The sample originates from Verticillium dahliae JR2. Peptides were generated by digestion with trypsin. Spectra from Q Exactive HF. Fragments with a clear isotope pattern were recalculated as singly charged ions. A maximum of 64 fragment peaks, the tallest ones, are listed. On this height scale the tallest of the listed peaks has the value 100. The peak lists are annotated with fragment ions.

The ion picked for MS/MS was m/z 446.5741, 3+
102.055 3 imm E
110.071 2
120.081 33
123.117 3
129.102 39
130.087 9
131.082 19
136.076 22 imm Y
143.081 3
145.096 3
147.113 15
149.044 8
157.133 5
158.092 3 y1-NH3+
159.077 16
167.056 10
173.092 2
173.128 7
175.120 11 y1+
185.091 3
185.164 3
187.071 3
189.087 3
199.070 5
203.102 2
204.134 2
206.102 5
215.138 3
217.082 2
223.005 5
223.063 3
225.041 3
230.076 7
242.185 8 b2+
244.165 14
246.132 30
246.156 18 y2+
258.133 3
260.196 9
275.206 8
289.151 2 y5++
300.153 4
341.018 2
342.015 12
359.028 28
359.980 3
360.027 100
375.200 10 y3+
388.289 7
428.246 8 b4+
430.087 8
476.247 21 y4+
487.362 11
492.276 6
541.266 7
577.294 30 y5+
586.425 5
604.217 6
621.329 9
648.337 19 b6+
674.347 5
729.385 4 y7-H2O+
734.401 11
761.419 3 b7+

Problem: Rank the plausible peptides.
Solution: KLADYGLTTEAR
Est. probability: 99%
Competing matches: nothing close

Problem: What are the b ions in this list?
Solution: b2, b4, b6 and b7.